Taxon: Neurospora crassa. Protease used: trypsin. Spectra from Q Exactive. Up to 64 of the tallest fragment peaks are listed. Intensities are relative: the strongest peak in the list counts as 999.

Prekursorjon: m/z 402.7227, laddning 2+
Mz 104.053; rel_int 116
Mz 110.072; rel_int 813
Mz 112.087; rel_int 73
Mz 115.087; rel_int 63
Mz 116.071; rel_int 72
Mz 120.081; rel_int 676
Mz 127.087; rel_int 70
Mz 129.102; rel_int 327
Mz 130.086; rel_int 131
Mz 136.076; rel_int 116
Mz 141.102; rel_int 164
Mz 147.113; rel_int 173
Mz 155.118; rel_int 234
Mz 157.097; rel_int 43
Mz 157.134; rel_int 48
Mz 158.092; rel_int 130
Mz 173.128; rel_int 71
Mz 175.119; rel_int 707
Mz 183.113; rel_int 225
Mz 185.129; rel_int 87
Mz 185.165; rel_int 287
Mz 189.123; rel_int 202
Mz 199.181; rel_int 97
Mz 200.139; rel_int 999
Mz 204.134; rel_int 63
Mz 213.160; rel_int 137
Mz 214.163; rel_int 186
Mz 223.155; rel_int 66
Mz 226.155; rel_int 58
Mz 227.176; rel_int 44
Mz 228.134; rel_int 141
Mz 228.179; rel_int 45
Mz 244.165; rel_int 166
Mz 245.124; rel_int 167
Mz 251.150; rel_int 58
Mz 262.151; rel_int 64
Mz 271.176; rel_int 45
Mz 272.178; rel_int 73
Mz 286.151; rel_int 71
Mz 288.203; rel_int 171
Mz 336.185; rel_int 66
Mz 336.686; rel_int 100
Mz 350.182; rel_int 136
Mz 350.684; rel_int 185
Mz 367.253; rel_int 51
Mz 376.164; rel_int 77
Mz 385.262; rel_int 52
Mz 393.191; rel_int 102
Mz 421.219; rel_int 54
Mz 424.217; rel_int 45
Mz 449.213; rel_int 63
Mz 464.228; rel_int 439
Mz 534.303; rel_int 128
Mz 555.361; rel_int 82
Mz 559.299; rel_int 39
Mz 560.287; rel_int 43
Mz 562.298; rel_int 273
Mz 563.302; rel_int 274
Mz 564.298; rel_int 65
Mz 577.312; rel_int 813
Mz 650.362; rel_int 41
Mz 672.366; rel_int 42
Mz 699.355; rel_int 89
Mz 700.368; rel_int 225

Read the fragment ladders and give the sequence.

The precursor has m/z 402.7227 and charge 2+, which gives a neutral mass of 803.431 Da.

y ions read from the C-terminal end; the starting point is water plus a proton (19.018):
y1 175.119: +156.101 = R
y2 262.151: +87.032 = S
y3 393.191: +131.040 = M
y4 464.228: +71.037 = A
y5 577.312: +113.084 = L/I
Delta (MH+ - last y): 227.13 = possibly A + R, or L/I + N, or Q + V

Result: <227.13>LAMSR, incomplete where a mass is shown. L stands for leucine or isoleucine, which have the same mass.

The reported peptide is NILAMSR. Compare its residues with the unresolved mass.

227.13 = NI (calculated 227.127)
Whole peptide: calculated 803.432 Da, measured 803.431.

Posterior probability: 99%
Annotation:
175.12: y1
262.15: y2
393.19: y3
464.23: y4
577.31: y5
228.13: b2
158.09: y1-NH3
245.12: y2-NH3
376.16: y3-NH3
559.30: y5-H2O
560.29: y5-NH3
200.14: a2
104.05: M immonium
112.09: R-NH3 immonium